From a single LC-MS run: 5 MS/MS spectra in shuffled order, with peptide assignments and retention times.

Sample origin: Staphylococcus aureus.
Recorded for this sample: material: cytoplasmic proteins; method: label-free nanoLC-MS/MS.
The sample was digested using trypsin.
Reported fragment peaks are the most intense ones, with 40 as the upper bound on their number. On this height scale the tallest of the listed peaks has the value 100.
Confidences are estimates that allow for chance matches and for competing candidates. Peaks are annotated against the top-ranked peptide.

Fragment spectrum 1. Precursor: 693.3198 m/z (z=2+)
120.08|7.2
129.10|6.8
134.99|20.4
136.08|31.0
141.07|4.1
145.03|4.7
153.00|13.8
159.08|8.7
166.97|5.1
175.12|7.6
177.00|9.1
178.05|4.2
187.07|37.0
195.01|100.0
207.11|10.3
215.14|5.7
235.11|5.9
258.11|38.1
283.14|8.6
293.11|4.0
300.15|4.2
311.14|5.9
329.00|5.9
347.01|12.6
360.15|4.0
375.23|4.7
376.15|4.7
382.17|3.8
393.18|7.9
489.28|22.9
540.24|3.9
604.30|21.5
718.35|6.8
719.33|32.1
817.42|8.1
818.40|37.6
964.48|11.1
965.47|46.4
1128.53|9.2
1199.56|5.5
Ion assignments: 965.47: y8, 258.11: b3, 818.40: y7, 187.07: b2, 719.33: y6, 136.08: immonium Y, 489.28: y4, 604.30: y5, 207.11: internal-AY-CO, 1128.53: y9, 159.08: a2, 283.14: internal-YF-CO, 175.12: y1, 120.08: immonium F, 311.14: internal-YF, 235.11: internal-AY, 1199.56: y10, 375.23: y3, 382.17: internal-AYF
Best hit: GEAYFVDN(deam)NSLR
Certainty: probable, 95%
Recorded at 92.6 min

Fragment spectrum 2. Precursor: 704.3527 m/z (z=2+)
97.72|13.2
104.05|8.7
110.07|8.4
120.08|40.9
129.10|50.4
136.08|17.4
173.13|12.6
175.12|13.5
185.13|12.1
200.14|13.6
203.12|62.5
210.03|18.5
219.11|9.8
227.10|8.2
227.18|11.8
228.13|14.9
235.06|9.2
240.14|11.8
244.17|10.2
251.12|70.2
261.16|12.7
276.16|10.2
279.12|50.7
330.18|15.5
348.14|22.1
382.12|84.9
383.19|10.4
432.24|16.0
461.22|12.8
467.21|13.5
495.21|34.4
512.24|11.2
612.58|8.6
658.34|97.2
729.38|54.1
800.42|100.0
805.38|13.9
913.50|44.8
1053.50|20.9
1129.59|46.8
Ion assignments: 800.42: y8, 658.34: y6, 382.12: b3, 251.12: a2, 729.38: y7, 279.12: b2, 129.10: y1-H2O, 1129.59: y11, 913.50: y9, 120.08: immonium F, 495.21: b4, 348.14: internal-MCL, 432.24: y4, 330.18: internal-CLI, 467.21: a4, 461.22: internal-MCLI, 185.13: internal-IA, 227.18: internal-LI, 240.14: internal-AAP, 512.24: internal-PEGVE, 383.19: internal-PEGV, 276.16: y2, 235.06: internal-MC, 104.05: immonium M, 227.10: internal-PE
Best hit: FMCLIAAPEGVEK
Certainty: secure, 99%
Recorded at 121.4 min

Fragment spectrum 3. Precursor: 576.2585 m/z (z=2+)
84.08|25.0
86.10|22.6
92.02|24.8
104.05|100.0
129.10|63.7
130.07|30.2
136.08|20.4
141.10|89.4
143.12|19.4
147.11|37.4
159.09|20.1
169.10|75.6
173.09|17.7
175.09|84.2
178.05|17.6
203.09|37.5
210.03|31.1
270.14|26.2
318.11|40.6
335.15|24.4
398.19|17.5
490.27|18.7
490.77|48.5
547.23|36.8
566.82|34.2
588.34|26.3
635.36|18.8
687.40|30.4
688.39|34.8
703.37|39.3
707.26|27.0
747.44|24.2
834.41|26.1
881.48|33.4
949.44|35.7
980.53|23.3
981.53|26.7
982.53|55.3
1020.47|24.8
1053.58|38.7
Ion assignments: 104.05: immonium M, 175.09: a2, 129.10: y1-H2O, 318.11: b3, 703.37: y6, 203.09: b2, 147.11: y1, 949.44: y8, 588.34: y5, 834.41: y7, 84.08: immonium K-NH3, 1020.47: y9
Best hit: MADMN(deam)NEVVK
Certainty: probable, 90%
Alternatives: MADMNN(deam)EVVK, outside chance, 5%
Recorded at 59.4 min

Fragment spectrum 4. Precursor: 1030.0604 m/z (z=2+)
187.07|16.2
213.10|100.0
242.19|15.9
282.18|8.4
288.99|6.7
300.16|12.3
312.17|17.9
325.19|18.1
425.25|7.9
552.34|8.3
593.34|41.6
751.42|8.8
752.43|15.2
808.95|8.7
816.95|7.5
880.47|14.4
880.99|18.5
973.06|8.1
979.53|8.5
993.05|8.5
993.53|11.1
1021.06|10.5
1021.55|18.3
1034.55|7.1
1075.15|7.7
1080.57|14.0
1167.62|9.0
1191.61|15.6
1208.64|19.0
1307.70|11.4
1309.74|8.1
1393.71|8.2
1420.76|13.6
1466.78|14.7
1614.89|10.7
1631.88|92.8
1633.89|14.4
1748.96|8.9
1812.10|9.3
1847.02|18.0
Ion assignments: 213.10: y2, 1631.88: y16, 593.34: y6, 1208.64: y12, 1021.55: p-NH3 2+, 325.19: internal-PNL, 1847.02: b18, 312.17: y3, 187.07: b2, 242.19: internal-IK, 1191.61: y12-NH3, 752.43: b7, 1466.78: b14, 1080.57: y11, 1420.76: y14, 300.16: b3, 1307.70: y13, 993.53: y10, 1021.06: p-H2O 2+, 751.42: y8, 808.95: b16-H2O 2+, 425.25: y4
Best hit: DAIKPNLVQSIEGTPALVHG
Certainty: secure, 99%
Recorded at 129.2 min

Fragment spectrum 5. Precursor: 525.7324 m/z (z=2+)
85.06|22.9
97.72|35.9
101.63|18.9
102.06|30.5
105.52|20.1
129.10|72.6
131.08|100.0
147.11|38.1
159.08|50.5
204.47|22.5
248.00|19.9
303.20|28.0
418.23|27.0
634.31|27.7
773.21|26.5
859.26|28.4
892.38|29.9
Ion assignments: 131.08: a2, 129.10: y1-H2O, 159.08: b2, 147.11: y1, 102.06: immonium E, 303.20: y3, 634.31: y6, 418.23: y4
Best hit: SAEETDN(deam)GVK
Certainty: secure, 98%
Recorded at 21.1 min